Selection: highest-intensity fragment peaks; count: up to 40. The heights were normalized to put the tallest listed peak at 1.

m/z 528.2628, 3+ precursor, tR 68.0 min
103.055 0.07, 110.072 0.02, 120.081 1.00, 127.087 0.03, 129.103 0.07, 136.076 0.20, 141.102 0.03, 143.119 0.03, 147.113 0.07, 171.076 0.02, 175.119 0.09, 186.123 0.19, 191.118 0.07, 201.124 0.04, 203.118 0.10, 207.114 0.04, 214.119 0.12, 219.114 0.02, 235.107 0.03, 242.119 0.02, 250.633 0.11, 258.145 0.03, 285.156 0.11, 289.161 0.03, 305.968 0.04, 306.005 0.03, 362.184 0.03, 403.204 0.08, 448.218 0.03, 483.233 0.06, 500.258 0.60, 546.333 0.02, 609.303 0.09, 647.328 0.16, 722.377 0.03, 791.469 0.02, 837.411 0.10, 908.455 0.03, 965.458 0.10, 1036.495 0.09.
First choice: NVAYVAGGGFFPNGGR 99%
Chemical formula: C72H103N21O20
Monoisotopic mass: 1581.7688 Da
Error: -1.4 ppm
Bond coverage: 10 of 15
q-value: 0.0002
Organism: Clostridioides difficile
Fragment annotation:
103.055 0.07 = unassigned, 110.072 0.02 = unassigned, 120.081 1.00 = imm F, 127.087 0.03 = unassigned, 129.103 0.07 = unassigned, 136.076 0.20 = imm Y, 141.102 0.03 = unassigned, 143.119 0.03 = unassigned, 147.113 0.07 = unassigned, 171.076 0.02 = unassigned, 175.119 0.09 = y1, 186.123 0.19 = a2, 191.118 0.07 = unassigned, 201.124 0.04 = unassigned, 203.118 0.10 = unassigned, 207.114 0.04 = internal AY-CO, 214.119 0.12 = b2, 219.114 0.02 = unassigned, 235.107 0.03 = internal AY, 242.119 0.02 = y5-NH3++, 250.633 0.11 = y5++, 258.145 0.03 = unassigned, 285.156 0.11 = b3, 289.161 0.03 = y3, 305.968 0.04 = unassigned, 306.005 0.03 = unassigned, 362.184 0.03 = unassigned, 403.204 0.08 = y4, 448.218 0.03 = b4, 483.233 0.06 = y10++, 500.258 0.60 = y5, 546.333 0.02 = unassigned, 609.303 0.09 = unassigned, 647.328 0.16 = y6, 722.377 0.03 = unassigned, 791.469 0.02 = unassigned, 837.411 0.10 = unassigned, 908.455 0.03 = unassigned, 965.458 0.10 = y10, 1036.495 0.09 = y11.

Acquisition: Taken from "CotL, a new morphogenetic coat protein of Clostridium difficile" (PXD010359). This sample is of Clostridioides difficile 630 origin. Conditions of this sample: strain: 630; material: spores; extract: total spore proteins, urea 8 M. Digestion protease: trypsin. Tandem mass spectra were obtained on Q Exactive HF by means of HCD fragmentation.